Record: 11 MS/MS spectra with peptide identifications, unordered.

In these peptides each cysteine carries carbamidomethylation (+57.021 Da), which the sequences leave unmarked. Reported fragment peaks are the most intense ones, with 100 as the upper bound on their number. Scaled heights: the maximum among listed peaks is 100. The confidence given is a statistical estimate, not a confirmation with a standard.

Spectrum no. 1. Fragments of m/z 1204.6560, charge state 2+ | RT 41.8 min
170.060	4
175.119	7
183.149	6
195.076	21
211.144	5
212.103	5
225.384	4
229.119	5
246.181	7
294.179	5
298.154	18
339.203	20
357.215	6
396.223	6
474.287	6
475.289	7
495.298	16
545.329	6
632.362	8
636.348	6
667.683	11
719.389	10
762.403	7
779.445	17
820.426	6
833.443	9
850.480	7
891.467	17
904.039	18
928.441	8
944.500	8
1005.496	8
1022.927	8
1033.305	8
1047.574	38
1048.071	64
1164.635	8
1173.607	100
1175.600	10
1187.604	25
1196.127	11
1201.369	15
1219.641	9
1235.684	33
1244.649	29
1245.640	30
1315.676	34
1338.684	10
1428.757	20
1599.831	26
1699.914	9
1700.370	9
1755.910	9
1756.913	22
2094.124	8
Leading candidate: WKPLQGVGNLAAPNAATSSAVEVK [0.99]
Formula: C107H174N30O33; Calculated monoisotopic mass: 2407.2860 Da; Stretches of unproven order: W1-K2, P3-Q5, G6-V7, G8-N9, P13-A15, V21-E22, V23-K24
Ions assigned:
internal PL-CO	183.15
internal PL	211.14
internal PN	212.10
internal VE	229.12
y2	246.18
b2-NH3	298.15
internal PLQ	339.20
y3-H2O	357.22
internal PLQG	396.22
y4	474.29
y5	545.33
y6	632.36
b5-NH3	636.35
y7	719.39
y8	820.43
y9	891.47
y10-H2O	944.50
y22(2+)	1047.57
y22(2+) isotope	1048.07
b11	1164.64
y12	1173.61
parent-NH3(2+)	1196.13
b12	1235.68
y13	1244.65
y14	1315.68
y15	1428.76
y17	1599.83
y19	1755.91
y22	2094.12

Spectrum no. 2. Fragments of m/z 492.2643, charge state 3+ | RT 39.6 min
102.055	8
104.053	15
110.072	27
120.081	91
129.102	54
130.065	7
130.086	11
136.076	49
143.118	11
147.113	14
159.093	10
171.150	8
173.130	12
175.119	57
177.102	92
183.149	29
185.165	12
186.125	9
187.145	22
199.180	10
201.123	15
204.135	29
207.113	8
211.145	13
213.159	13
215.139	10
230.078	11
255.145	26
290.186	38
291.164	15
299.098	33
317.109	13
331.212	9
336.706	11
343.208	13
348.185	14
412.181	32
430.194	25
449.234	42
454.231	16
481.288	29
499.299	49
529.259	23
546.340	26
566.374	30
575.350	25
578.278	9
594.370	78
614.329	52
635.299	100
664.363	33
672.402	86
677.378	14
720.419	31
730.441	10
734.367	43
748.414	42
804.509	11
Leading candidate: DNSIVIVVGETGSGK [0.99]
Formula: C62H107N17O24; Calculated monoisotopic mass: 1473.7675 Da; Stretches of unproven order: D1-N2, I6-V7
Ions assigned:
E immonium	102.06
y1-H2O	129.10
y1-NH3	130.09
y1	147.11
y2-H2O	186.13
y2	204.14
b2	230.08
y3	291.16
b3-H2O	299.10
b3	317.11
y4	348.19
b4-H2O	412.18
b4	430.19
y5	449.23
b5	529.26
y6	578.28
y7	635.30
y8	734.37

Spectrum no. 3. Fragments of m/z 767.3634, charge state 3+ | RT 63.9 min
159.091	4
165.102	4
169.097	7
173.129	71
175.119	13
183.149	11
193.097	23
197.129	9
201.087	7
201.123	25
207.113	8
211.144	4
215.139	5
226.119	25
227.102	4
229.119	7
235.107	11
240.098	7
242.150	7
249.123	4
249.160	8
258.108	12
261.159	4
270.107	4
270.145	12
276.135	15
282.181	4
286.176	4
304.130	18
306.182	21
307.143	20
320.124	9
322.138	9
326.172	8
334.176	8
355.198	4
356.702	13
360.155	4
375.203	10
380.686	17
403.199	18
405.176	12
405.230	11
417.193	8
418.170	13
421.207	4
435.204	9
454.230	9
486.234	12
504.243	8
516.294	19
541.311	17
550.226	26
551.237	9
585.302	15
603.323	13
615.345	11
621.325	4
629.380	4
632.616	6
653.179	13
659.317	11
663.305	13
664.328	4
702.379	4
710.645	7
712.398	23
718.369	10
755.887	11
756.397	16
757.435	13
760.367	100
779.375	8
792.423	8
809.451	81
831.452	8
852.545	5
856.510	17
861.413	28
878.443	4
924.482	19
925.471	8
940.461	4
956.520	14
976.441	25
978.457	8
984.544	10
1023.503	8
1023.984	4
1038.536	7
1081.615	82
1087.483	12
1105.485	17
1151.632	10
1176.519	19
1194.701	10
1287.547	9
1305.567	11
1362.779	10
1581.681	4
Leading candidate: SISFSVVFQEAEDTPLDQCK [0.99]
Formula: C100H154N24O36S; Calculated monoisotopic mass: 2299.0678 Da; Stretches of unproven order: S1-I2, S3-V6, V7-Q9, C19-K20
Ions assigned:
a2	173.13
b2	201.12
b3-H2O	270.15
internal SVV	286.18
internal SFS-H2O	304.13
y2	307.14
internal SFS	322.14
internal PLD	326.17
internal FSV	334.18
internal VFQ	375.20
y6(2+)	380.69
internal FQE	405.18
y3-H2O	417.19
y3-NH3	418.17
internal SFSV	421.21
y3	435.20
internal PLDQ	454.23
b5-H2O	504.24
y4	550.23
b6	621.33
y5	663.31
b7-H2O	702.38
y6	760.37
y7	861.41
y8	976.44
y9-H2O	1087.48
y9	1105.49
y10	1176.52
y11-H2O	1287.55
y11	1305.57

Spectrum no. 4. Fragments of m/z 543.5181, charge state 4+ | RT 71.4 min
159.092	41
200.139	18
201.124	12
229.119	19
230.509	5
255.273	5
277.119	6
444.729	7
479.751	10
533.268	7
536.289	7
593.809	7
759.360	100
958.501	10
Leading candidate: EFLDFFWDIAKPEQETR [0.90]
Formula: C102H143N23O30; Calculated monoisotopic mass: 2170.0371 Da; Stretches of unproven order: E1-F2, L3-W7, A10-K11, P12-E13, Q14-R17
Ions assigned:
W immonium	159.09
internal AK	200.14
internal LD-CO	201.12
internal LD	229.12
b2	277.12
y8(2+)	479.75
y4	533.27
y9(2+)	536.29
y10(2+)	593.81
y6	759.36
y8	958.50

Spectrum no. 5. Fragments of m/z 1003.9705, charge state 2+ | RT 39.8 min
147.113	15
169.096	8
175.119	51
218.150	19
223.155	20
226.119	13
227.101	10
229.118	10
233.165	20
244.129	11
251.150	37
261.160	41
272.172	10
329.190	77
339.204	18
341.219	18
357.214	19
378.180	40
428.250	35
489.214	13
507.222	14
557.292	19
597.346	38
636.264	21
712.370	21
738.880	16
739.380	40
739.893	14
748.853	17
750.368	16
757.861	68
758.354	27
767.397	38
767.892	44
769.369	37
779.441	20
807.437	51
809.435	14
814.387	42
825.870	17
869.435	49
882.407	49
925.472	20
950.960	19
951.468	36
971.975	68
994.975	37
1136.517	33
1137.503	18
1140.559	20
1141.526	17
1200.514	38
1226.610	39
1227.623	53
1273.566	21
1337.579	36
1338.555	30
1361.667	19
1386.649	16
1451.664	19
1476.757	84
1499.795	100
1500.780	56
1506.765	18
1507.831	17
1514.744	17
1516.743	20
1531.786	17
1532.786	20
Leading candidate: DKLAELHGNM[+15.9949]FVEECAK [0.99]
Formula: C85H135N23O29S2; Calculated monoisotopic mass: 2005.9237 Da; Stretches of unproven order: D1-K2, G8-M10, F11-V12
Ions assigned:
y1	147.11
y2	218.15
b2-H2O	226.12
b2-NH3	227.10
b2	244.13
b3-H2O	339.20
b3	357.21
y3	378.18
b4	428.25
y4-H2O	489.21
y4	507.22
b5	557.29
y5	636.26
a7	779.44
b7	807.44
y14(2+)	825.87
y7	882.41
parent-CH4SO(2+)	971.98
parent-H2O(2+)	994.98
y10	1200.51
y11-CH4SO	1273.57
y11	1337.58
y12-CH4SO	1386.65

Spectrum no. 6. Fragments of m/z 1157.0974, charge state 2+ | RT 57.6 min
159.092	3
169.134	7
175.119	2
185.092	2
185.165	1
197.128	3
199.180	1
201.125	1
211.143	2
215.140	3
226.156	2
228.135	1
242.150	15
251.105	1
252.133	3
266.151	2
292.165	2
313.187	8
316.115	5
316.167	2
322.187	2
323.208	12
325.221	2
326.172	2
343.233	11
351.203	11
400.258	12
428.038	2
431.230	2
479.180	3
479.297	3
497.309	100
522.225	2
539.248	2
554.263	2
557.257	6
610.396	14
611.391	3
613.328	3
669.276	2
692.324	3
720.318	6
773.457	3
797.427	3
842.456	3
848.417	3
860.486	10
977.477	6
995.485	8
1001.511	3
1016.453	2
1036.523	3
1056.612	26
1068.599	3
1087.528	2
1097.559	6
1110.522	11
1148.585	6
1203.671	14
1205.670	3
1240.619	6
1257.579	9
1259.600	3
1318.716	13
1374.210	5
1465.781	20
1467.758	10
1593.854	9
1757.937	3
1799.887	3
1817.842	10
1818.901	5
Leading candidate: LQAEDYKFDFPVSYLPGPVK [0.99]
Formula: C111H161N23O31; Calculated monoisotopic mass: 2312.1729 Da; Stretches of unproven order: L1-Q2, E4-D5, P11-V12, P18-K20
Ions assigned:
internal PV-CO	169.13
internal PV	197.13
internal LP	211.14
b2	242.15
internal SY	251.11
internal PGP	252.13
internal YK	292.17
b3	313.19
internal AED	316.12
y3-H2O	325.22
y3	343.23
internal PGPV	351.20
y4	400.26
internal FPVS	431.23
internal AEDY	479.18
y5	497.31
b5-H2O	539.25
internal DYKF	554.26
b5	557.26
y6	610.40
a6	692.32
b6	720.32
y7	773.46
y14(2+)	797.43
b7	848.42
y8	860.49
b8-H2O	977.48
b8	995.49
y18(2+)	1036.52
y10	1056.61
b9	1110.52
parent-NH3(2+)	1148.59
y11	1203.67
b10	1257.58
y12	1318.72
y13	1465.78
y14	1593.85
b15-NH3	1799.89

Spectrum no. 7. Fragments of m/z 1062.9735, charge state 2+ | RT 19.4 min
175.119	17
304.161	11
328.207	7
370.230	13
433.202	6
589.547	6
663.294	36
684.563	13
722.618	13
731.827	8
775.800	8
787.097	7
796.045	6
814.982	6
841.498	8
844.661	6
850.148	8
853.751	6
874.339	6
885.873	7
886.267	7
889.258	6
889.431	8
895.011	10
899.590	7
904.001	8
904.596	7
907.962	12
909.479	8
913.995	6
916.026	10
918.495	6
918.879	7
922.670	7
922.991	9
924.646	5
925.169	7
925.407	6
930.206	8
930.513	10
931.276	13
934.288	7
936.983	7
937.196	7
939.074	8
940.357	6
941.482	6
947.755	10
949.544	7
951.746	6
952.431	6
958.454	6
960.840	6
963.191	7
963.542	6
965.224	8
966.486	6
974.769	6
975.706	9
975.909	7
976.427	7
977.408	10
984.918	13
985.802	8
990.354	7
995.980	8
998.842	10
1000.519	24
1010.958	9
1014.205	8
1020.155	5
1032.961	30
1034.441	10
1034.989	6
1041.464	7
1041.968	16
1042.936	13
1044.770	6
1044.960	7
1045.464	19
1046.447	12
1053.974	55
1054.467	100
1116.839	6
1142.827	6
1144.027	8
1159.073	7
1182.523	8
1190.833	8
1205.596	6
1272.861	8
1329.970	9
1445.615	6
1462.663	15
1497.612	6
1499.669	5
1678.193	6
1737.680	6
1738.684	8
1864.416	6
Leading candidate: GRREEGEEGISFDTEEER [0.90]
Formula: C85H133N27O37; Calculated monoisotopic mass: 2123.9356 Da; Stretches of unproven order: G1-R3, G6-E8, G9-D13, T14-E15
Ions assigned:
y1	175.12
y2	304.16
b3	370.23
y3	433.20
y5	663.29
b13(2+)	731.83
b17(2+)	975.91
parent-H2O(2+)	1053.97
parent-NH3(2+)	1054.47
y10	1182.52
b13-NH3	1445.62
b13	1462.66
y13	1497.61
y15-H2O	1737.68
y15-NH3	1738.68

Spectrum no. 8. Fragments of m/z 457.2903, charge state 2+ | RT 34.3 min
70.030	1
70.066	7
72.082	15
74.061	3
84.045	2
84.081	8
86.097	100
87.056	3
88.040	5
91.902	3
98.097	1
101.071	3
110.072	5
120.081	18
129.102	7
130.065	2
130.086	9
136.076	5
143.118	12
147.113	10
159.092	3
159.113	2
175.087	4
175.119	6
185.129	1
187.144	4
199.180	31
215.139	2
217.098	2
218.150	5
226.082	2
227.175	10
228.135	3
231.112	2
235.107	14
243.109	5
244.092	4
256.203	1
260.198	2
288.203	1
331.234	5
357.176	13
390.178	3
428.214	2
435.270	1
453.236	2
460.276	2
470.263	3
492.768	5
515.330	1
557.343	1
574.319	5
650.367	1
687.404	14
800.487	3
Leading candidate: LLLNELAK [0.99]
Formula: C42H76N10O12; Calculated monoisotopic mass: 912.5644 Da; Stretches of unproven order: none
Ions assigned:
E-H2O immonium	84.05
K-NH3 immonium	84.08
L/I immonium	86.10
N immonium	87.06
y1-H2O	129.10
y1-NH3	130.09
y1	147.11
internal LA	185.13
a2	199.18
y2	218.15
internal NE-H2O	226.08
b2	227.18
internal LN	228.14
internal NE	244.09
y3	331.23
internal LNE	357.18
internal NELA	428.21
y4	460.28
internal LLNE	470.26
y5	574.32
y6	687.40
y7	800.49

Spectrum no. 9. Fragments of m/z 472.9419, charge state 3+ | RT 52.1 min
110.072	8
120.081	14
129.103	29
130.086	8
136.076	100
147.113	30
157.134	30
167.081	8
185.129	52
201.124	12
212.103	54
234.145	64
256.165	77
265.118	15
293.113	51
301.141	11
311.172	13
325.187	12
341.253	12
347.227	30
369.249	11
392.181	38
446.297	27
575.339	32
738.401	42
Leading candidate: LAALPNVYEVISK [0.99]
Formula: C66H109N15O19; Calculated monoisotopic mass: 1415.8024 Da; Stretches of unproven order: L1-A2, P5-V7
Ions assigned:
y1-H2O	129.10
y1-NH3	130.09
Y immonium	136.08
y1	147.11
a2	157.13
b2	185.13
internal IS	201.12
internal PN	212.10
y2	234.15
b3	256.17
internal YE-CO	265.12
internal YE	293.11
internal PNV	311.17
internal LPN	325.19
a4	341.25
y3	347.23
b4	369.25
internal VYE	392.18
y4	446.30
y5	575.34
y6	738.40

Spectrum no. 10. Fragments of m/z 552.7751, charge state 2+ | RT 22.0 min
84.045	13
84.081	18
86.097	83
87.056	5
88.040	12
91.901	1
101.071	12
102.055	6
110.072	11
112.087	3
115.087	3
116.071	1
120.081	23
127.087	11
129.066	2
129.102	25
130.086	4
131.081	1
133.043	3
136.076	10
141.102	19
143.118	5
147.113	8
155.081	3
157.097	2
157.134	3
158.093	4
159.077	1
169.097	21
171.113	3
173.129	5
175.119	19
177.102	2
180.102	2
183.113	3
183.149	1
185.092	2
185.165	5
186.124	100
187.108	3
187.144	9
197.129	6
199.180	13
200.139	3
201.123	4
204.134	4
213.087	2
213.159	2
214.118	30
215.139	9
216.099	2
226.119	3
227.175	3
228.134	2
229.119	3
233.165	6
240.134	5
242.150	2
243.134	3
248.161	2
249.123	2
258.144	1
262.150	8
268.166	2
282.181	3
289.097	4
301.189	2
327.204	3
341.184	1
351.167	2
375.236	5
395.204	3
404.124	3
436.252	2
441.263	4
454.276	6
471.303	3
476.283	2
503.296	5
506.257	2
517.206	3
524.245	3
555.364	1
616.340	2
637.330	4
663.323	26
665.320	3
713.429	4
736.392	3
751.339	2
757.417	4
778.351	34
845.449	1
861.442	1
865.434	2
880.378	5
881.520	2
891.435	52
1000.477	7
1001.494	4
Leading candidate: NVIDCQLSR [0.90]
Formula: C44H77N15O16S; Calculated monoisotopic mass: 1103.5393 Da; Stretches of unproven order: N1-V2
Ions assigned:
Q-NH3 immonium	84.05
L/I immonium	86.10
a1	87.06
D immonium	88.04
Q immonium	101.07
R-NH3 immonium	112.09
C(cam) immonium	133.04
y1-NH3	158.09
internal LS-CO	173.13
y1	175.12
internal LS-H2O	183.11
internal VI-CO	185.17
a2	186.12
internal LS	201.12
internal VI	213.16
b2	214.12
internal ID	229.12
internal QL	242.15
y2	262.15
internal CQ	289.10
b3	327.20
y3	375.24
internal DCQ	404.12
y4	503.30
internal IDCQ	517.21
y5	663.32
y6	778.35
y7	891.44

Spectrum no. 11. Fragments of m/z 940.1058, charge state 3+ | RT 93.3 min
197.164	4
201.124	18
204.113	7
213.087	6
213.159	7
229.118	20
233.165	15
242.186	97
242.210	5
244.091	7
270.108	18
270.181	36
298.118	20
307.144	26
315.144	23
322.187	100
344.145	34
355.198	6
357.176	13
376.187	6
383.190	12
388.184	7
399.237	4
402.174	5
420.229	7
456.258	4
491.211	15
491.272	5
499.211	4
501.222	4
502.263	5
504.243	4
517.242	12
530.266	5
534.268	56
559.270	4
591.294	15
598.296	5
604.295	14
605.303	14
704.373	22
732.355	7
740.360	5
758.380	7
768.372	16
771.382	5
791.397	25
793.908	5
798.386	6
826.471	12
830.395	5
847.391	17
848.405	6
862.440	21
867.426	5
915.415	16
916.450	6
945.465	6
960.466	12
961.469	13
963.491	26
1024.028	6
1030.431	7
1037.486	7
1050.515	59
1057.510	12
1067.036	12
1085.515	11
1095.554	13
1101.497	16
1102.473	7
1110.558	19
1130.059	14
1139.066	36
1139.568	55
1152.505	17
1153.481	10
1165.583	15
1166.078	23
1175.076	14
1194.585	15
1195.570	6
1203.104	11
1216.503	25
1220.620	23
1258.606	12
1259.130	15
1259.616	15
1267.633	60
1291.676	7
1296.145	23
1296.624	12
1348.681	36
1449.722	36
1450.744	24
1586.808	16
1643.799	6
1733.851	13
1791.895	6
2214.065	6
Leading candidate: DLDFLQDIPDGLFLDADM[+15.9949]YNALCK [0.99]
Formula: C125H188N28O42S2; Calculated monoisotopic mass: 2817.2877 Da; Stretches of unproven order: D1-L2, D10-L14, D15-A16, C23-K24
Ions assigned:
a2	201.12
b2	229.12
y2	307.14
b3	344.15
y3	420.23
b4	491.21
y4	491.27
b5	604.30
y5	605.30
b6	732.36
y6	768.37
b7	847.39
y7	915.42
b8	960.47
b8 isotope	961.47
y8	1030.43
b9	1057.51
y10-CH4SO	1152.51
y10	1216.50

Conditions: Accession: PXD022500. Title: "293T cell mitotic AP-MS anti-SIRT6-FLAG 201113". Organism of origin: Homo sapiens. Sample conditions: strain: HEK293T; material: cells; treatment: paclitaxel (mitotic arrest); time: mitosis; medium: DMEM with 10% fetal bovine serum; extract: anti-FLAG immunoprecipitation, in-gel digest. The protein sample was treated with trypsin for digestion. Acquired on Q Exactive HF with HCD.